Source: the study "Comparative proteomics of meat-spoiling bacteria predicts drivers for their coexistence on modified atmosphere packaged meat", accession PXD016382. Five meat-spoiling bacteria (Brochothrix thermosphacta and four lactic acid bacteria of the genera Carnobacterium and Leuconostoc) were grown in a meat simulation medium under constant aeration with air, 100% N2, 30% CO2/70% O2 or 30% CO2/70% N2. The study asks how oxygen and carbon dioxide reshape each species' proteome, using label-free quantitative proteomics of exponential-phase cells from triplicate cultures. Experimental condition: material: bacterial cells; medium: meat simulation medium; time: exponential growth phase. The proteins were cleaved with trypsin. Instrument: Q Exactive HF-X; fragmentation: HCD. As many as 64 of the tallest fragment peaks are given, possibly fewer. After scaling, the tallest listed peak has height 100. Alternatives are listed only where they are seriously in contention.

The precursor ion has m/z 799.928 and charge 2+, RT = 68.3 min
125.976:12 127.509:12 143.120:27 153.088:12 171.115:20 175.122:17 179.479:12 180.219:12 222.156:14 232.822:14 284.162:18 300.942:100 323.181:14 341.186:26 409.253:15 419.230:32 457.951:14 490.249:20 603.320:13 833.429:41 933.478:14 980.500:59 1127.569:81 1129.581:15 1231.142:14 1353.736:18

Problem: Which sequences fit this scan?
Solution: GLSTLFFTELWER
Reliability: 0.99

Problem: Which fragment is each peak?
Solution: a2 = 143.120, b2 = 171.115, y1 = 175.122, b4-H2O = 341.186, y3 = 490.249, y6 = 833.429, y7 = 980.500, y8 = 1127.569

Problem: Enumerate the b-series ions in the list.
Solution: b2.

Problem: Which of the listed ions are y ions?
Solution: y1, y3, y6, y7 and y8.

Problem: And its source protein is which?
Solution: Di-tripeptide-proton ABC symporter (dtpT, A0A2X0QN39, Brochothrix thermosphacta), residues 22 to 34; number of other genes with the same peptide: 1.